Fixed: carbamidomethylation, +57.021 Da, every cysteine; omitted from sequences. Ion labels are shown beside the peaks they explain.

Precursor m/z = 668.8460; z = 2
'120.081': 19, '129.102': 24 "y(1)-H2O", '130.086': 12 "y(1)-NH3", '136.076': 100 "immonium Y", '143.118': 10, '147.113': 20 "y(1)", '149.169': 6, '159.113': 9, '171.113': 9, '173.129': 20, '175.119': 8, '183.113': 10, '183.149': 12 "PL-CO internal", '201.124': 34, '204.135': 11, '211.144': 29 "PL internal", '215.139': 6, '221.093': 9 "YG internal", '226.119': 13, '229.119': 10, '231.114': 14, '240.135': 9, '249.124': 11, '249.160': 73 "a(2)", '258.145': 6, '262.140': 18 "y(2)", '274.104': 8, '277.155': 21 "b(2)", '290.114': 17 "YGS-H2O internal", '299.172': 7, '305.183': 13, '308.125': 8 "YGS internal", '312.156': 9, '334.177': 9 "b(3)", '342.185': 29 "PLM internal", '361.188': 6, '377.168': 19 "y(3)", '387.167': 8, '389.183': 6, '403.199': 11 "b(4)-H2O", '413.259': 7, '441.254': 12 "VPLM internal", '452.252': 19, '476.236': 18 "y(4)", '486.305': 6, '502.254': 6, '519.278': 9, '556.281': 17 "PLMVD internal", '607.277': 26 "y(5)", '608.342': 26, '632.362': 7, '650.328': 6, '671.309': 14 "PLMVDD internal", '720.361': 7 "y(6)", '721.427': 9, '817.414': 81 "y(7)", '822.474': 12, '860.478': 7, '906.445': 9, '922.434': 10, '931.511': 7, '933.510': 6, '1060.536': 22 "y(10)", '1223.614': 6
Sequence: LYGSVPLMVDDK (near certain, 99%)
Monoisotopic mass: 1335.6744 Da; Mass error: +2.2 ppm; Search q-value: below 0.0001; Measured neutral mass: 1335.677 Da; Order not shown by the fragments: L1-Y2, S4-V5

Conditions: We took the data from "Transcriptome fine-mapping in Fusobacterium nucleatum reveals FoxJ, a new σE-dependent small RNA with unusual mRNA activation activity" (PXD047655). The origin of the sample is Fusobacterium nucleatum subsp. nucleatum ATCC 23726. Enzyme: trypsin. Measured on Orbitrap Fusion (HCD).